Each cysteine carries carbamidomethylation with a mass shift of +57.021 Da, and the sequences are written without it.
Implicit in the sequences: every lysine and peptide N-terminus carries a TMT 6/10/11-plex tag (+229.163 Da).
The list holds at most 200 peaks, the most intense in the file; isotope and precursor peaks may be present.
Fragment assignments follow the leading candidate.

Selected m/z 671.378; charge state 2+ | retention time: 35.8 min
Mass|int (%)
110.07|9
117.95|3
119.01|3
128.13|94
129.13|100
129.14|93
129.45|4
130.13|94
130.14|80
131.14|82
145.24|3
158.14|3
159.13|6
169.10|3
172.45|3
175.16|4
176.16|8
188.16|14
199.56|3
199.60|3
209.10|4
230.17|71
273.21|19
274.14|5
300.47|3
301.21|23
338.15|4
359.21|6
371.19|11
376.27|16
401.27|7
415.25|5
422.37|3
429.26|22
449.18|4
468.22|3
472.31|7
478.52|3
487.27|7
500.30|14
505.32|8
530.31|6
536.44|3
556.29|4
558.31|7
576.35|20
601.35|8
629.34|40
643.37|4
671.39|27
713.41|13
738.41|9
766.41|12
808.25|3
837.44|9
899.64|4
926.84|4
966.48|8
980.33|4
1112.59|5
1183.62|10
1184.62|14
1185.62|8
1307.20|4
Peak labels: 110.07 (immonium H) | 128.13 (tag reporter) | 129.13 (tag reporter) | 129.14 (tag reporter) | 130.13 (tag reporter) | 130.14 (tag reporter) | 131.14 (tag reporter) | 209.10 (int. HA) | 230.17 (tag ion) | 273.21 (a1) | 301.21 (b1) | 338.15 (int. AEH) | 376.27 (y1) | 401.27 (a2) | 429.26 (b2) | 472.31 (a3) | 500.30 (b3) | 505.32 (y2) | 576.35 (y3) | 601.35 (a4) | 629.34 (b4) | 713.41 (y4) | 738.41 (a5) | 766.41 (b5) | 837.44 (b6) | 966.48 (b7)
Suggested sequence: AQAEHAEK
Match probability: 0.99
Runners-up: none
Mods: only the fixed ones
Molecular formula: C52[13C]8H98N14[15N]2O18
Calculated mass: 1340.7454 Da
Intensity explained: 80%
Bond coverage: 7 of 7
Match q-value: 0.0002
Taxon: Homo sapiens
Neutral mass: 1340.741 Da
Order taken from the database: none

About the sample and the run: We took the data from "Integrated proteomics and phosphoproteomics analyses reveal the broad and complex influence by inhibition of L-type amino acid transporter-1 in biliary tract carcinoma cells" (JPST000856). Sample organism: Homo sapiens. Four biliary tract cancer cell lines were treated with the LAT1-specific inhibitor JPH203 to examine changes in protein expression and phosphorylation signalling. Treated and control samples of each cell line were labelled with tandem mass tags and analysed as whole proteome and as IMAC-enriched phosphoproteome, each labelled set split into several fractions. Experimental condition: strain: KKU-213; material: biliary tract cancer cells; extract: whole proteome. The peptides result from digestion with trypsin. Tandem mass spectra were obtained on Q Exactive.